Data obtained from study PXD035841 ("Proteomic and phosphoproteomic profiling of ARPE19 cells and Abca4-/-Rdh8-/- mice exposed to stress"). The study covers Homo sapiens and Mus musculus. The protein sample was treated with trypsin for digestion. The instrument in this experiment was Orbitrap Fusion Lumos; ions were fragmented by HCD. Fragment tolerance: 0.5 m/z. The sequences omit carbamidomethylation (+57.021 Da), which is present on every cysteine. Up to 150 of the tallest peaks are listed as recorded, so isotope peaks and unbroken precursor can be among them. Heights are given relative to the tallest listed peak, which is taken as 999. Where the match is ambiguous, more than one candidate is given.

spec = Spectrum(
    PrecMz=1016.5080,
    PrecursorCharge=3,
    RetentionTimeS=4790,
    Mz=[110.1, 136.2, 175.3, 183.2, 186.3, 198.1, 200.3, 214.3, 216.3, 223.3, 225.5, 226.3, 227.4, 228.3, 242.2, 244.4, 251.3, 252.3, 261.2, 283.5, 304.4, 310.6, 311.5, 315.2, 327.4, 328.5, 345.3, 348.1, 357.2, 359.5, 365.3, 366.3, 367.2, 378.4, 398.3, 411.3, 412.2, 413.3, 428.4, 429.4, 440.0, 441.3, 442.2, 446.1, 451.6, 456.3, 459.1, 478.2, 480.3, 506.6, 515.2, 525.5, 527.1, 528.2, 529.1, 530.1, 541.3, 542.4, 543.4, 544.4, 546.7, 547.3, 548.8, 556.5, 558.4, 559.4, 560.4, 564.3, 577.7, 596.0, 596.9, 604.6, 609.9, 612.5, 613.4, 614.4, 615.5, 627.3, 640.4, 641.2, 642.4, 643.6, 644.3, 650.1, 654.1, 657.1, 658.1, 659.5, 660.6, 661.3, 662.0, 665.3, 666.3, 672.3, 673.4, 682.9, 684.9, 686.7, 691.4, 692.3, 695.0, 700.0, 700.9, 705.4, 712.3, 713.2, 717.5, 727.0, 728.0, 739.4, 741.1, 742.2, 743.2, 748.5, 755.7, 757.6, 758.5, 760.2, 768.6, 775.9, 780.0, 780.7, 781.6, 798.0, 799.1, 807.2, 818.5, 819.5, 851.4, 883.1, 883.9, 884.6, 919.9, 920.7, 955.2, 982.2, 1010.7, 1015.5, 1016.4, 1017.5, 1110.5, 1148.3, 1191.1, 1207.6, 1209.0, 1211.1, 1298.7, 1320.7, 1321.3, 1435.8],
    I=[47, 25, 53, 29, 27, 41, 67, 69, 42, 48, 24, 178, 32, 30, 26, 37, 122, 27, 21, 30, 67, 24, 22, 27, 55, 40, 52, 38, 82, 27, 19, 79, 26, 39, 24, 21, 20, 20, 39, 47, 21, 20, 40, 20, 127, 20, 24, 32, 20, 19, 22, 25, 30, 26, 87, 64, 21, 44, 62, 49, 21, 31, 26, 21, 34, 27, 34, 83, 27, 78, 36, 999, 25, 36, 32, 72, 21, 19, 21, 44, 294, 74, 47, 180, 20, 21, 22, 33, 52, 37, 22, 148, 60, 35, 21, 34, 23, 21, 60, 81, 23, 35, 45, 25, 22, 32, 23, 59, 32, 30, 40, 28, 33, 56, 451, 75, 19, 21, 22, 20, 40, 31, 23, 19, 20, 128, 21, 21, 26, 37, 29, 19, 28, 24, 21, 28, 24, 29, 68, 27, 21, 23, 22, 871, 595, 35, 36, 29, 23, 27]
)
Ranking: {"HLDYLIQATNETNVNIPQMADTLFER with an M+1 precursor": "85%"}
Modifications: none
Chemical formula: C133H208N36O44S
Calculated mass: 3045.4866 Da
Peak identities: 451.6 is y3, 226.3 is y3^2, 564.3 is y4, 665.3 is y5, 1110.5 is y9, 1207.6 is y10, 604.6 is y10^2, 1320.7 is y11, 251.3 is b2, 366.3 is b3, 529.1 is b4, 642.4 is b5, 755.7 is b6, 650.1 is b11^2, 807.2 is b14^2, 136.2 is imm(Y), 367.2 is b3 13C, 666.3 is y5 13C